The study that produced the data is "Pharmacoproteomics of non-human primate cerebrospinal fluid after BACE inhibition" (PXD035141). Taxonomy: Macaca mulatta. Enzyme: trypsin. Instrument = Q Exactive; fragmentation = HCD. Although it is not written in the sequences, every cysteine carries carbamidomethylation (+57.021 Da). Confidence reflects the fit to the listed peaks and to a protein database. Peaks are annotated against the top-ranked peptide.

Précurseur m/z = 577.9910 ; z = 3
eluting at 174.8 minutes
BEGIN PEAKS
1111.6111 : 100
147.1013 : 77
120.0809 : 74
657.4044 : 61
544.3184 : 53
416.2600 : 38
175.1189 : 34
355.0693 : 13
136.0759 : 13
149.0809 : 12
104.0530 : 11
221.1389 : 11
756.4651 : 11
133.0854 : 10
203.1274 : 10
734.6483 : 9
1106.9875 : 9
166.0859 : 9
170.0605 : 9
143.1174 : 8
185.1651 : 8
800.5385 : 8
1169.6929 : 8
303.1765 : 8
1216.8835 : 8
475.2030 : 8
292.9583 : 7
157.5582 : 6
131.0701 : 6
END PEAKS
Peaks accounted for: 175.12 y1 +R, 303.18 y2 +Q, 416.26 y3 +L, 544.32 y4 +Q, 657.40 y5 +L, 756.47 y6 +V, 143.12 a2, 104.05 M immonium, 120.08 F immonium
Rank 1: GLFQVVSGGMVLQLQR 90%
PTMs: none
Molecular formula: C77H130N22O21S
Theoretical neutral mass: 1730.9502 Da
Share of listed intensity explained: 47%
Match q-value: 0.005